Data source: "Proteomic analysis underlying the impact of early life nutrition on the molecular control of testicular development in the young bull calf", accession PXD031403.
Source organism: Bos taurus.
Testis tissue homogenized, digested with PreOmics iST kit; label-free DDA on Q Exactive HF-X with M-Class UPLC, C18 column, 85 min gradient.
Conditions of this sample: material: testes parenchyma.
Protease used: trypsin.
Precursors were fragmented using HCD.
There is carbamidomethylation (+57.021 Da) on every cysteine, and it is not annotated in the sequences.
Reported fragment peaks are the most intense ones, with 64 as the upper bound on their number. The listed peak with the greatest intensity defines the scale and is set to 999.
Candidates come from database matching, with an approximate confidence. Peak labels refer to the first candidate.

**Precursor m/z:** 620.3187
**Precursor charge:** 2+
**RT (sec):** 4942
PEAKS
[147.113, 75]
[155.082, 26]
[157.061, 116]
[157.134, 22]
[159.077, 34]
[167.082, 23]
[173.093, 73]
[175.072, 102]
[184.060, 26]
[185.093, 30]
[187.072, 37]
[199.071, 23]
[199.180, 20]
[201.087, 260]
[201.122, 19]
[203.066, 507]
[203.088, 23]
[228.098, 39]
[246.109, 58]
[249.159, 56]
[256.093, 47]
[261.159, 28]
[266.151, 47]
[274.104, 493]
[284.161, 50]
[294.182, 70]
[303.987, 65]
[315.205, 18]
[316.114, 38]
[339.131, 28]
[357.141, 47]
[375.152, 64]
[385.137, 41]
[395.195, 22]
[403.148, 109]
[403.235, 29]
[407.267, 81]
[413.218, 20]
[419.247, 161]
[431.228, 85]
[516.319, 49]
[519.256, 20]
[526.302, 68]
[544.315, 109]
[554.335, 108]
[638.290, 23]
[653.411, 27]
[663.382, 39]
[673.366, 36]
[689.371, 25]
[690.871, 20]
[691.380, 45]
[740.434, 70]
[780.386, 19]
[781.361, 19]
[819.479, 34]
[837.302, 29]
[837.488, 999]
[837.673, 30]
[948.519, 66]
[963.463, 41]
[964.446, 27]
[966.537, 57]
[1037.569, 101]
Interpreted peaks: 147.11 = y1; 294.18 = y2; 407.27 = y3; 554.34 = y4; 653.41 = y5; 740.43 = y6; 837.49 = y7; 419.25 = y7^2; 966.54 = y8; 1037.57 = y9; 203.07 = b2; 274.10 = b3; 403.15 = b4; 819.48 = y7-H2O; 948.52 = y8-H2O; 256.09 = b3-H2O; 385.14 = b4-H2O; 175.07 = a2; 246.11 = a3; 375.15 = a4; 159.08 = int. DA-CO; 167.08 = int. PS-H2O; 173.09 = int. AE-CO; 185.09 = int. PS; 187.07 = int. DA; 201.09 = int. AE; 261.16 = int. FL; 266.15 = int. PSV-H2O; 284.16 = int. PSV; 316.11 = int. DAE; 431.23 = int. PSVF; 544.32 = int. PSVFL; 691.38 = int. PSVFLF
Match: SDAEPSVFLFK, 99%
Molecular formula: C58H86N12O18 | Monoisotopic mass: 1238.6183 Da | Error: +3.7 ppm | Share of listed intensity explained: 80% | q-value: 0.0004 | Source protein: IGK protein (IGK, Q05B55) | Position in protein: 134-144 | Precursor neutral mass: 1238.623 Da | Stretches of unproven order: S1-D2